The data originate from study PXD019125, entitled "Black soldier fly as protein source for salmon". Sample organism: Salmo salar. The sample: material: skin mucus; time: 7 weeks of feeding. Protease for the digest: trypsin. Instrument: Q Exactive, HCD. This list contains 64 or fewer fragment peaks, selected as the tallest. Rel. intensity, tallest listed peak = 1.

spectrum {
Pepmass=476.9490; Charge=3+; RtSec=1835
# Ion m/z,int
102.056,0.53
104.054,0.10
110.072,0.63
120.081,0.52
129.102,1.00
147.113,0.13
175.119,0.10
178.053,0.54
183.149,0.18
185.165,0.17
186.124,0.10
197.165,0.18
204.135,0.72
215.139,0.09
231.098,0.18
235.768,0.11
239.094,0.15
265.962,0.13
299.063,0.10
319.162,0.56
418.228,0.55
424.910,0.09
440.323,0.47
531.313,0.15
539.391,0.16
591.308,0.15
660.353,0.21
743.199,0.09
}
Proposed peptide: KVVIVTEELVDGK
Match probability: 50%
Could also be: KVVIVTEEIVDGK (50%)
Marked peaks under the best match: y1-H2O at 129.102 | y2 at 204.135 | y3 at 319.162 | y4 at 418.228 | E immonium at 102.056 | b4 at 440.323 | y6 at 660.353 | b5 at 539.391 | y5 at 531.313 | y1 at 147.113 | y2-H2O at 186.124